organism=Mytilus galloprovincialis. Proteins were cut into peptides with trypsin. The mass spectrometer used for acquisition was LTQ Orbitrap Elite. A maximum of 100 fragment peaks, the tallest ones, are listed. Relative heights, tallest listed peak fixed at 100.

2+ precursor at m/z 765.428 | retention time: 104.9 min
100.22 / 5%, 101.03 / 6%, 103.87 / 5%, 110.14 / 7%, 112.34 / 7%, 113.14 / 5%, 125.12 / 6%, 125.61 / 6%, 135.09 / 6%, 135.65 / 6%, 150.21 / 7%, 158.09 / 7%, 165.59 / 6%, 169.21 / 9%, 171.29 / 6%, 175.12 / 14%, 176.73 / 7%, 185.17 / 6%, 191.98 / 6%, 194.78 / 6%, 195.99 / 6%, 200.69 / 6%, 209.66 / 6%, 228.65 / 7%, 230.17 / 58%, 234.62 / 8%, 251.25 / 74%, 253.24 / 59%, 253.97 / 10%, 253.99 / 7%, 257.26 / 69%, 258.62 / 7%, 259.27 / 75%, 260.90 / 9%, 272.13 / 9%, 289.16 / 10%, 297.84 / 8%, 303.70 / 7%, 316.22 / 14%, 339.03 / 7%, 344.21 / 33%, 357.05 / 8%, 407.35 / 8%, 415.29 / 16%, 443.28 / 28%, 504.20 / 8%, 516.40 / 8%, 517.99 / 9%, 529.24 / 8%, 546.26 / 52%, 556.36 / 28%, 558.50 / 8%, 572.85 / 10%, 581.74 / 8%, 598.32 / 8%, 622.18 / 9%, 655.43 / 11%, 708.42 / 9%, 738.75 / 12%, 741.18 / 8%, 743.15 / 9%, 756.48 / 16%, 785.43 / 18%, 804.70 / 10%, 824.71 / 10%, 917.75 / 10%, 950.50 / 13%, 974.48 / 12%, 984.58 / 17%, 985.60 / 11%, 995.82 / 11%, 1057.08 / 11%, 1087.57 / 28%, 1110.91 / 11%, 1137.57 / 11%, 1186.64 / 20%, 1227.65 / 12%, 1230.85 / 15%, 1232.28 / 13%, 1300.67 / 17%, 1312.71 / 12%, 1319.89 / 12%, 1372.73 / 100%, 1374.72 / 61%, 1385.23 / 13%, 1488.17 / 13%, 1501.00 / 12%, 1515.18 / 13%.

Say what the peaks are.
175.12 (y(1) +R), 289.16 (y(2) +N), 546.26 (y(4) +QE), 974.48 (y(8)), 1087.57 (y(9) +I), 1186.64 (y(10) +V), 344.21 (b(1) +[+229.1629]-N), 443.28 (b(2) +V), 556.36 (b(3) +I), 655.43 (b(4) +V), 756.48 (b(5) +T), 984.58 (b(7) +ID), 158.09 (y(1)-NH3), 272.13 (y(2)-NH3), 529.24 (y(4)-NH3), 316.22 (a(1)), 415.29 (a(2)), 230.17 (intact tag)

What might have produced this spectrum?
[+229.1629]-NVIVTIDQENR (secure)

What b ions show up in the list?
b1, b2, b3, b4, b5 and b7.

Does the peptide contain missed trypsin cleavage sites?
No missed cleavages.